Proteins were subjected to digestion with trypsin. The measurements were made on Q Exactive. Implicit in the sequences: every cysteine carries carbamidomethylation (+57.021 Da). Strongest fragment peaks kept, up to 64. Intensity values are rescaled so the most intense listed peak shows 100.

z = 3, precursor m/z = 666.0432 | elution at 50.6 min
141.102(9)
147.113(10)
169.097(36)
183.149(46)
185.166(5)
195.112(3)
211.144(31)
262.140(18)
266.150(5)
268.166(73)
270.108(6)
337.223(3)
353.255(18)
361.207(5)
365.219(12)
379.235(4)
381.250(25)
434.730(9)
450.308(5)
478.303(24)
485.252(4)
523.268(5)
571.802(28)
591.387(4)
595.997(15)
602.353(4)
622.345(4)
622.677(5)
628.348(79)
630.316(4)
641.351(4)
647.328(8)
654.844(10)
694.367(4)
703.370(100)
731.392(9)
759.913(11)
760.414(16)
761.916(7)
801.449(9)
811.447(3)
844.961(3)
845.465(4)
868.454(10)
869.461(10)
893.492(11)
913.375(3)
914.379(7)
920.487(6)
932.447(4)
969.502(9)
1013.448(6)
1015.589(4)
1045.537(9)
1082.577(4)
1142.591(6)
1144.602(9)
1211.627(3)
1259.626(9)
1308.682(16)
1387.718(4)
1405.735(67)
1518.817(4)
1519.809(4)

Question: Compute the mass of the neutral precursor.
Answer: 1995.108 Da; that is (m/z − 1.00728) times 3.

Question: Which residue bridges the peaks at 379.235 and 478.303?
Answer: The difference is 99.068, which corresponds to valine (V), residue mass 99.068.

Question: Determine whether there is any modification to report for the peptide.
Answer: No, none to report.

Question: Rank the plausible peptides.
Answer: IPPAVLPPELTHEQLVDK (prob. 0.99)

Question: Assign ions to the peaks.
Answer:
141.102  int(PA-CO)
147.113  y1
169.097  int(PA)
183.149  a2
195.112  int(PP)
211.144  b2
262.140  y2
266.150  int(PPA)
268.166  int(PAV)
361.207  y3
365.219  int(PPAV)
379.235  b4
381.250  int(PAVL)
434.730  y7²⁺
450.308  a5
478.303  b5
485.252  y8²⁺
591.387  b6
595.997  y16³⁺
602.353  y5
628.348  y17³⁺
654.844  y11²⁺
694.367  y12-H2O²⁺
703.370  y12²⁺
731.392  y6
759.913  y13²⁺
760.414  y13²⁺ M+1
761.916  b14²⁺
844.961  y15²⁺
845.465  y15²⁺ M+1
868.454  y7
869.461  y7 M+1
893.492  y16²⁺
969.502  y8
1082.577  y9
1211.627  y10
1308.682  y11
1387.718  y12-H2O
1405.735  y12
1518.817  y13
1519.809  y13 M+1